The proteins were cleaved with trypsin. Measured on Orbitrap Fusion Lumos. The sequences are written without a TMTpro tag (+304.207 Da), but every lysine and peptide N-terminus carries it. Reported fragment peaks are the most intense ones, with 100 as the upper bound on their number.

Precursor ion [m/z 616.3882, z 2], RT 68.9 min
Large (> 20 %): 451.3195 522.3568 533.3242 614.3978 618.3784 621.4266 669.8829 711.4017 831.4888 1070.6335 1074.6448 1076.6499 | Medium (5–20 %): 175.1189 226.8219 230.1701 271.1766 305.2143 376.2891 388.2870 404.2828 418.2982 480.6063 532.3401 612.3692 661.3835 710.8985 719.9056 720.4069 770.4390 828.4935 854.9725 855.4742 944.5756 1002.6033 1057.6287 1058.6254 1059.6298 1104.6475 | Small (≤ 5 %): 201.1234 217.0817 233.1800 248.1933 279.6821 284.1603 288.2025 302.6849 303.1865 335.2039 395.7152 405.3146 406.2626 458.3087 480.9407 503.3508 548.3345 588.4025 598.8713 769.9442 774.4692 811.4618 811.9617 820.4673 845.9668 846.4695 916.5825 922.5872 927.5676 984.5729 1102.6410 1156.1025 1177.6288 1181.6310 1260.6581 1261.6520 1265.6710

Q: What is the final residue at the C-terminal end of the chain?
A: Arginine, written R.

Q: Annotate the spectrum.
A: 175.1189: y1 +R, 288.2025: y2 +L, 458.3087: y4 +GI, 614.3978: y6 +GV, 828.4935: y8 +VD, 404.2828: b1 +V, 503.3508: b2 +V, 618.3784: b3 +D, 774.4692: b5 +GV, 831.4888: b6 +G, 944.5756: b7 +I, 271.1766: y2-NH3, 811.4618: y8-NH3, 376.2891: a1, 916.5825: a7, 305.2143: whole tag

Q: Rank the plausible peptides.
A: VVDGVGILR
Match probability: 0.99

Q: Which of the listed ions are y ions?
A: y1, y2, y4, y6 and y8.